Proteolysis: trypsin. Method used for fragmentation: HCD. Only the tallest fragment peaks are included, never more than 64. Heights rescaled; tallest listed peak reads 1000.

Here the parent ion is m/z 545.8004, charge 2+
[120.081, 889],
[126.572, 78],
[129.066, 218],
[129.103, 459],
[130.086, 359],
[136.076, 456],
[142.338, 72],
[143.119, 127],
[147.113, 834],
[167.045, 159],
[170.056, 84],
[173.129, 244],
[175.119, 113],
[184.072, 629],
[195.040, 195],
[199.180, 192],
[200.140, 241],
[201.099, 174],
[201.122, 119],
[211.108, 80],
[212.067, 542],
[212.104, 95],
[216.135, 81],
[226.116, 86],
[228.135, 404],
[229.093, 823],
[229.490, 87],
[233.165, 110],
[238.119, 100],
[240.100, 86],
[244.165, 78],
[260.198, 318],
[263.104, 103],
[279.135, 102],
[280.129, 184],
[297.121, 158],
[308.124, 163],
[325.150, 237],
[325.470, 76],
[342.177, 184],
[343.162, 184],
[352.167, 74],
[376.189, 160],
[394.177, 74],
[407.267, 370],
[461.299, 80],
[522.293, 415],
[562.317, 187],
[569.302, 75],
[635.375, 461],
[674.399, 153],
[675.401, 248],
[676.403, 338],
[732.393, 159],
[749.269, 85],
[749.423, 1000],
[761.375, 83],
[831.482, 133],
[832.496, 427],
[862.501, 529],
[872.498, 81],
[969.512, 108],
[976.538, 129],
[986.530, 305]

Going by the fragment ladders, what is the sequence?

Precursor: m/z 545.8004; charge: 2+; neutral mass: 1089.586 Da.

y series, C-terminal residue first, counted from water plus a proton (19.018):
y1 147.113: +128.095 = K
y2 260.198: +113.085 = L/I
y3 407.267: +147.069 = F
y4 522.293: +115.026 = D
y5 635.375: +113.082 = L/I
y6 749.423: +114.048 = N
y7 862.501: +113.078 = L/I
y8 976.538: +114.037 = N
Step from the final y ion to the whole peptide (MH+): 114.06 = N

Starting from a proton (1.007), the b series reads from the N-terminus:
b2 229.093: +228.086 = a gap that could be M + P, or N + N
b3 342.177: +113.084 = L/I
b5 569.302: +227.125 = a gap that could be A + R, or L/I + N, or Q + V

The peptide NNLNLDFLK is the match, with a theoretical mass of 1089.582 Da. The steps do not tell L from I, so the letters chosen there are not shown by the ladders.

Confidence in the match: 99%
Labelled peaks: Imm-F at 120.081, y1-H2O at 129.103, y1-NH3 at 130.086, y1 at 147.113, internal NL-CO at 200.140, a2 at 201.099, b2-NH3 at 212.067, internal NL at 228.135, b2 at 229.093, y2 at 260.198, internal DF at 263.104, b3-NH3 at 325.150, b3 at 342.177, internal NLD at 343.162, internal LDF at 376.189, y3 at 407.267, y4 at 522.293, b5 at 569.302, y5 at 635.375, y6-NH3 at 732.393, y6 at 749.423, y7 at 862.501, y8 at 976.538